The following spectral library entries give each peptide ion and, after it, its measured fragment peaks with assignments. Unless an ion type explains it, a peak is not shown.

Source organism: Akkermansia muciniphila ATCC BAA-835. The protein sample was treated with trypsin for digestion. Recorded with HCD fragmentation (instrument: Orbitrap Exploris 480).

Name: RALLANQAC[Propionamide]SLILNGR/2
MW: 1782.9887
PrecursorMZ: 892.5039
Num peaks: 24
157.109 5 y1-H2O
158.093 3 y1-NH3
175.118 11 y1
232.141 4 y2
329.156 9 y3-NH3
346.185 2 y3
419.752 4 b8++
442.239 4 y4-NH3
459.270 5 y4
550.289 3 b10++
805.454 3 b15++
838.481 4 b8
883.504 13 precursor-H2O++
883.991 100 precursor-NH3++
1012.524 2 b9
1017.563 5 y9
1099.582 6 b10
1145.613 3 y10
1212.647 7 b11
1259.637 4 y11
1325.742 9 b12
1330.695 5 y12
1552.850 3 b14
1627.921 5 y15
Probability correct: 85%

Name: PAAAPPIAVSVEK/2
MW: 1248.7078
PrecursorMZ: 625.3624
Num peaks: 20
115.087 9 AA-CO internal
129.102 77 y1-H2O
141.102 20 a2
143.081 7 AA internal
147.112 5 y1
169.097 29 b2
240.134 56 b3
283.176 15 a4
311.171 32 b4
379.234 4 APPI internal
408.228 4 b5
462.258 6 y4
470.279 30 y9++
478.302 8 PPIAV internal
632.359 6 y6
842.499 17 y8
939.551 100 y9
1010.591 13 y10
1081.624 18 y11
1152.668 10 y12
Probability correct: 99%

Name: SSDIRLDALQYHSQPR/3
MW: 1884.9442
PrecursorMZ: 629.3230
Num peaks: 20
101.071 64 immonium Q
110.071 40 immonium H
136.075 47 immonium Y
175.119 24 y1
272.171 13 y2
312.664 36 y5++
394.197 19 b7++
449.715 16 y7-NH3++
487.263 78 y4
532.957 59 y13+++
550.287 13 b10++
623.323 17 precursor-H2O+++
623.652 36 precursor-H2O+++ M+1
624.320 93 y5
787.385 100 b7
858.430 56 b8
915.435 32 y7
971.512 45 b9
1099.575 37 b10
1262.634 22 b11
Probability correct: 99%